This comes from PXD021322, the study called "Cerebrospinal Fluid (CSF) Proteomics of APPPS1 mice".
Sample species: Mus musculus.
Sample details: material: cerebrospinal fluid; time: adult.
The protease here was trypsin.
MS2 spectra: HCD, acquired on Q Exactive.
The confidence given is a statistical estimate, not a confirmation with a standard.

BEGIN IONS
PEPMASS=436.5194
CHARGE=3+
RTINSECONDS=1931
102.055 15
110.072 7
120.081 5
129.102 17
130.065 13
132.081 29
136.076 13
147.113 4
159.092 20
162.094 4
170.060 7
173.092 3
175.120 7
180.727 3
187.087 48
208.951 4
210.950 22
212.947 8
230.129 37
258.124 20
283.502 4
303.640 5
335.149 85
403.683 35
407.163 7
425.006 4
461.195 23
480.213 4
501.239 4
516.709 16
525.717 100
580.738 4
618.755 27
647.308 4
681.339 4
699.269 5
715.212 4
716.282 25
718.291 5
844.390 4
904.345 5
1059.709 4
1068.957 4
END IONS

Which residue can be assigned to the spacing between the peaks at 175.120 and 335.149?
The two peaks differ by 160.029; this matches cysteine (C) with carbamidomethylation, residue mass 160.031.

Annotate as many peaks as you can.
m/z 175.120: y1 +R
m/z 335.149: y2 +C[Carbamidomethyl]
m/z 303.640: y4 2+ +RD
m/z 403.683: y6 2+ +AE
m/z 461.195: y7 2+ +D
m/z 525.717: y8 2+ +E
m/z 618.755: y9 2+ +W
m/z 258.124: b2 +AW
m/z 718.291: y5-NH3
m/z 516.709: y8-H2O 2+
m/z 230.129: a2
m/z 102.055: immonium E
m/z 159.092: immonium W

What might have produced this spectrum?
AWEDAERDC[Carbamidomethyl]R
Chance of being right: 99%

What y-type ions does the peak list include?
y1, y2, y4, y6, y7, y8 and y9.